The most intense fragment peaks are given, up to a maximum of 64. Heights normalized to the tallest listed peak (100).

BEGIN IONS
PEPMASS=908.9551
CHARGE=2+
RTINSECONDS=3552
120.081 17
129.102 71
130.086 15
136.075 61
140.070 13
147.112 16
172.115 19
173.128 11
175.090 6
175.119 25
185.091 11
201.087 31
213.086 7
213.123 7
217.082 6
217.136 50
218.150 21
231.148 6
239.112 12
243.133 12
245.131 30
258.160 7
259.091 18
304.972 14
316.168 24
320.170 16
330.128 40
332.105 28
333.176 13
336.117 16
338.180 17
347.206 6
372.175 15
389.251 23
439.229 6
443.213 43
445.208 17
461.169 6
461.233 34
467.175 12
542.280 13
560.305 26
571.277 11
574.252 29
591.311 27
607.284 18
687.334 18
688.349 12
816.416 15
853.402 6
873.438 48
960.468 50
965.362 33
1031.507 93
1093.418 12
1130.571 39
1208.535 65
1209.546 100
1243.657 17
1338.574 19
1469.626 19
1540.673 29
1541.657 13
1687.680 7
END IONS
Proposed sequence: MIAEELVASGGAQVQDAK
Posterior probability: 0.99
PTMs: none; Chemical formula: C76H129N21O28S; Calculated mass: 1815.9037 Da; Precursor error: -4.4 ppm; Backbone bonds with an ion: 14 of 17; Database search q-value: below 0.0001; Protein's organism: Mus musculus; Precursor neutral mass: 1815.896 Da; Order not fixed by the main ion series: M1-I2, G11-Q13
Fragment assignments: 147.11 -> y1+, 218.15 -> y2+, 333.18 -> y3+, 461.23 -> y4+, 560.31 -> y5+, 816.42 -> y8+, 873.44 -> y9+, 960.47 -> y10+, 1031.51 -> y11+, 1130.57 -> y12+, 1243.66 -> y13+, 245.13 -> b2+, 316.17 -> b3+, 445.21 -> b4+, 574.25 -> b5+, 687.33 -> b6+, 129.10 -> y1-H2O+, 130.09 -> y1-NH3+, 217.14 -> a2+, 330.13 -> int. AEE, 372.18 -> int. EEL, 443.21 -> int. IAEE
Further peaks fit a co-eluting peptide: KFAMEPEEFDSDTLR, 2+, precursor 907.91. Ions: 175.12 -> y1+, 347.21 -> b3+, 389.25 -> y3+, 607.28 -> b5+, 853.40 -> y7+, 1208.54 -> y10+

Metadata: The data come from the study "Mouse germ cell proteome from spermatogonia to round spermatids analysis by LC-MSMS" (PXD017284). Taxon: Mus musculus. Conditions of this sample: material: male germ cells; fraction: fraction 1. Proteolysis was carried out with trypsin. Acquisition: HCD on Q Exactive HF.